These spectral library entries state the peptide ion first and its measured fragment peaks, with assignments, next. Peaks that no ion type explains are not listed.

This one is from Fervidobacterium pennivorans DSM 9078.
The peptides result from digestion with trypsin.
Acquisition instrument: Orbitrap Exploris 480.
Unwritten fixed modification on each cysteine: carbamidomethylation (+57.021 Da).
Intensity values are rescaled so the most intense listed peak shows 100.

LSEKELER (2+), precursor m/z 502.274
(158.092,8%) y(1)-NH3;(173.129,33%) a(2);(175.119,70%) y(1);(183.113,15%) b(2)-H2O;(189.087,16%) SE-CO internal;(199.071,6%) SE-H2O internal;(201.123,25%) b(2);(215.139,12%) EL-CO internal;(217.082,12%) SE internal;(243.134,7%) EL internal
(304.162,10%) y(2);(312.156,8%) b(3)-H2O;(329.182,11%) y(5)-NH3++;(337.695,29%) y(5)++;(387.185,9%) EKE internal;(393.211,30%) y(6)-H2O++;(402.216,11%) y(6)++;(436.729,8%) y(7)-H2O++;(445.732,100%) y(7)++;(493.267,17%) precursor-H2O++
(528.277,7%) y(4)-H2O;(546.288,83%) y(4);(587.308,7%) b(5);(674.383,74%) y(5);(785.413,7%) y(6)-H2O;(803.425,59%) y(6);(872.446,9%) y(7)-H2O;(890.457,76%) y(7)
Confidence: almost certain, 99%